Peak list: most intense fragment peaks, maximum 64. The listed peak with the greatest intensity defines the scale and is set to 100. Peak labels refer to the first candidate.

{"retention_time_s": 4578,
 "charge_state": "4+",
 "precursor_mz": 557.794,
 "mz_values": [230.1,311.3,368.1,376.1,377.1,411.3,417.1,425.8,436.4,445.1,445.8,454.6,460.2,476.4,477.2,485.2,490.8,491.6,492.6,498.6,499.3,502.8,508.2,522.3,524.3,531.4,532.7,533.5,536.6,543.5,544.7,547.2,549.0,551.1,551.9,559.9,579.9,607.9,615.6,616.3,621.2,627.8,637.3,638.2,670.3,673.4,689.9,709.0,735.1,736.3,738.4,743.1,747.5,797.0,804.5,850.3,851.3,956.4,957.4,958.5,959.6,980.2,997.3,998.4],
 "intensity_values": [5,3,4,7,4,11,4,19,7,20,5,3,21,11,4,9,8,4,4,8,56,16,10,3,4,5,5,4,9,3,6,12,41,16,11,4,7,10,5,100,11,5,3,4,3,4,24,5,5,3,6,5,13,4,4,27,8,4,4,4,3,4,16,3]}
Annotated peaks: y(1) +K(tmt) 376.1, y(5)^2 445.1, y(6)^2 +D 502.8, y(8)^2 +LN 616.3, y(8)^3 411.3, y(9)^2 +F 689.9, y(9)^3 460.2, y(10)^2 +D 747.5, y(10)^3 498.6, y(11)^3 +N 536.6, b(2) +(tmt)-MF 508.2, b(3) +L 621.2, b(5) +ND 850.3, b(6) +F 997.3, b(6)^2 499.3, b(9)^2 +LND 670.3, y(7)-17^2 or y(7)-18^2 551.1, b(5) isotope 851.3, b(6) isotope 998.4
ID: (tmt)-MFLNDFLNDQNRDK(tmt)
Posterior probability: 99%
PTMs: a TMT 6/10/11-plex tag on the N-terminus and a TMT 6/10/11-plex tag on K14 | Calculated mass: 2227.1461 Da | Matched intensity: 58% | Backbone bonds with an ion: 8 of 13 | Residues the ladder does not order: M1-F2, L7-N8, Q10-D13

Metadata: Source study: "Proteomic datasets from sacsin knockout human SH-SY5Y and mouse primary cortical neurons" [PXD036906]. The sample analysed here came from Mus musculus. The sample was digested using trypsin. Dissociation method: CID. The fragment scans are low resolution (about ±0.5 m/z).